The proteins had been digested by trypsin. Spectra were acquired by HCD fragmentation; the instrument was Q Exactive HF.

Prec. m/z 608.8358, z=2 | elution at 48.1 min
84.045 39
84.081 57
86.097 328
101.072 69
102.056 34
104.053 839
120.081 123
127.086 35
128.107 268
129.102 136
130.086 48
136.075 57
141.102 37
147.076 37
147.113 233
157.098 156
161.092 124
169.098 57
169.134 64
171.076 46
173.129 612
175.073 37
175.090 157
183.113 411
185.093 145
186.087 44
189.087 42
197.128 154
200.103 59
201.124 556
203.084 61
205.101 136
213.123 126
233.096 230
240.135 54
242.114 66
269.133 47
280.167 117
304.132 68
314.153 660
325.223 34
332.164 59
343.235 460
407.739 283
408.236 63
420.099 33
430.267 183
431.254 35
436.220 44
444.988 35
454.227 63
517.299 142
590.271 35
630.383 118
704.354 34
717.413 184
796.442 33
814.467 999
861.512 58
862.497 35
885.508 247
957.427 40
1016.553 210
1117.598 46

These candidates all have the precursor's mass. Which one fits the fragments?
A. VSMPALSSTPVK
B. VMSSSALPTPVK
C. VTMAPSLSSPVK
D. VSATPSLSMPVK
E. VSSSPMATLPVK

C fits best.

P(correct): 0.99
Peak assignments: 814.47 [y8]; 104.05 [Imm-M]; 314.15 [b3-H2O]; 173.13 [a2]; 201.12 [b2]; 343.24 [y3]; 183.11 [b2-H2O]; 86.10 [Imm-L/I]; 407.74 [y8^2+]; 885.51 [y9]; 147.11 [y1]; 233.10 [int TM]; 1016.55 [y10]; 717.41 [y7]; 430.27 [y4]; 175.09 [int MA-CO]; 157.10 [int PS-CO]; 197.13 [int PV]; 185.09 [int PS]; 517.30 [y5]; 205.10 [int TM-CO]; 129.10 [y1-H2O]; 630.38 [y6]; 304.13 [int TMA]; 169.13 [int PV-CO]; 203.08 [int MA]; 332.16 [b3]; 84.08 [Imm-K-NH3]; 169.10 [int AP]; 130.09 [y1-NH3]; 1117.60 [y11]; 175.07 [int SS]; 147.08 [int SS-CO]; 141.10 [int AP-CO]; 325.22 [y3-H2O]